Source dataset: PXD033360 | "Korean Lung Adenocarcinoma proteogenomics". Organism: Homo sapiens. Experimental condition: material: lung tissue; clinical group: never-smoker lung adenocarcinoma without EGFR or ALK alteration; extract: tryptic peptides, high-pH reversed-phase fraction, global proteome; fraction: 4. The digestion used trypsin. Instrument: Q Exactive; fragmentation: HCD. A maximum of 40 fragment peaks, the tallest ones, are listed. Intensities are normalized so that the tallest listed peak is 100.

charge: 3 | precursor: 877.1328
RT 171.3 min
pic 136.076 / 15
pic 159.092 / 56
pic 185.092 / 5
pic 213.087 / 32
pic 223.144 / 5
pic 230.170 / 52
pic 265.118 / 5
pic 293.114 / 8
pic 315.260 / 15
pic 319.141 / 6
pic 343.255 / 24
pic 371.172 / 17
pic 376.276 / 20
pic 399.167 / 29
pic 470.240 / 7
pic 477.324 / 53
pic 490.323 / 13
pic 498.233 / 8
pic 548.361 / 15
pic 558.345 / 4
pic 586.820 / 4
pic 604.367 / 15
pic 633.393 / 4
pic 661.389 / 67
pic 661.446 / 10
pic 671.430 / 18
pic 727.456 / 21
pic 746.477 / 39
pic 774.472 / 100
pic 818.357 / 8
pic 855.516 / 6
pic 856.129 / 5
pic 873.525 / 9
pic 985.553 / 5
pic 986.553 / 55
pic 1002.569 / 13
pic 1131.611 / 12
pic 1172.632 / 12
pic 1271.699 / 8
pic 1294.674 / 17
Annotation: 376.276 -> y1 +K(+229.16) | 477.324 -> y2 +T | 548.361 -> y3 +A | 661.446 -> y4 +L | 343.255 -> b1 +(+229.16)-I | 490.323 -> b2 +F | 604.367 -> b3 +N | 661.389 -> b4 +G | 774.472 -> b5 +I | 986.553 -> b7 +PD | 1172.632 -> b8 +W | 1271.699 -> b9 +V | 873.525 -> y6-CH4SO | 1002.569 -> y7-CH4SO | 1131.611 -> y8-CH4SO | 1294.674 -> y9-CH4SO | 315.260 -> a1 | 633.393 -> a4 | 746.477 -> a5 | 185.092 -> internal PD-CO | 213.087 -> internal PD | 265.118 -> internal YE-CO | 293.114 -> internal YE | 319.141 -> internal FNG | 399.167 -> internal PDW | 498.233 -> internal PDWV | 136.076 -> Y immonium | 159.092 -> W immonium | 230.170 -> cleaved tag
First choice: (+229.16)-IFNGIPDWVYEEEM(+15.99)LATK(+229.16)
Match confidence: probable
Formula: C116[13C]8H187N23[15N]2O35S | Calculated monoisotopic mass: 2628.3551 Da | Mass error: +8.2 ppm | Explained intensity: 88% | Backbone bonds with an ion: 12 of 17 | Protein match: Prolyl endopeptidase FAP (FAP, Q12884) | Position in protein: 192-209 | Species: Homo sapiens | Measured neutral mass: 2628.377 Da | Stretches of unproven order: P6-D7, Y10-M14